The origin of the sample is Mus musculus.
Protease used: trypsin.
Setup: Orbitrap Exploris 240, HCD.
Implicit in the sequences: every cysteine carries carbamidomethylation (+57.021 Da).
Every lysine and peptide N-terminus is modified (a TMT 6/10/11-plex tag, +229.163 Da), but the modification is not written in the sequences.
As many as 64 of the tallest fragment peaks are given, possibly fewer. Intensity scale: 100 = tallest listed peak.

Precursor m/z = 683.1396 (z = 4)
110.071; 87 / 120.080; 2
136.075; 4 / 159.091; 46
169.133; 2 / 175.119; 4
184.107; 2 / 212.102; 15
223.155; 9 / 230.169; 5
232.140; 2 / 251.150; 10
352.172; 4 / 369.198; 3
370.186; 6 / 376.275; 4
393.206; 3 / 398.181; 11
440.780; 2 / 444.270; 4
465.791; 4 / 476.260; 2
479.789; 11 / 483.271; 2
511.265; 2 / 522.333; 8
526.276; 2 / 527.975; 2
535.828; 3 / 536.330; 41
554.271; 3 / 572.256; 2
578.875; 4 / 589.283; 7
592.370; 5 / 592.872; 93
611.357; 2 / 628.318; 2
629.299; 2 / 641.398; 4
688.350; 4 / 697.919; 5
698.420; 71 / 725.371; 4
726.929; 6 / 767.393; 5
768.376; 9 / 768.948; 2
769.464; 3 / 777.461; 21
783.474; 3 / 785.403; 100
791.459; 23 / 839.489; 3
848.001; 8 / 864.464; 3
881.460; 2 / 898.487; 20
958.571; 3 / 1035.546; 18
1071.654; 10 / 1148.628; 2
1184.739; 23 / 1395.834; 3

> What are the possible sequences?
GKENALLPNWLHLPVGYHGR, 99%

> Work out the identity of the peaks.
110.071 immonium H, 136.075 immonium Y, 159.091 immonium W, 175.119 y1, 184.107 int. PN-CO, 212.102 int. PN, 223.155 int. LH-CO, 230.169 tag ion, 232.140 y2, 251.150 int. LH, 352.172 y3-NH3, 369.198 y3, 393.206 y7++, 398.181 int. PNW, 444.270 b4++, 479.789 b5++, 511.265 int. LPNW, 536.330 b6++, 554.271 int. PVGYH, 572.256 y5-NH3, 589.283 y5, 592.872 b7++, 611.357 b12+++, 641.398 b8++, 688.350 y6, 698.420 b9++, 768.376 y7-NH3, 785.403 y7, 791.459 b10++, 839.489 b11-NH3++, 848.001 b11++, 881.460 y8-NH3, 898.487 y8, 958.571 b5, 1035.546 y9, 1071.654 b6, 1148.628 y10, 1184.739 b7, 1395.834 b9

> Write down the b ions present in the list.
b4, b5, b6, b7, b8, b9, b10, b11 and b12.

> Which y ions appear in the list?
y1, y2, y3, y5, y6, y7, y8, y9 and y10.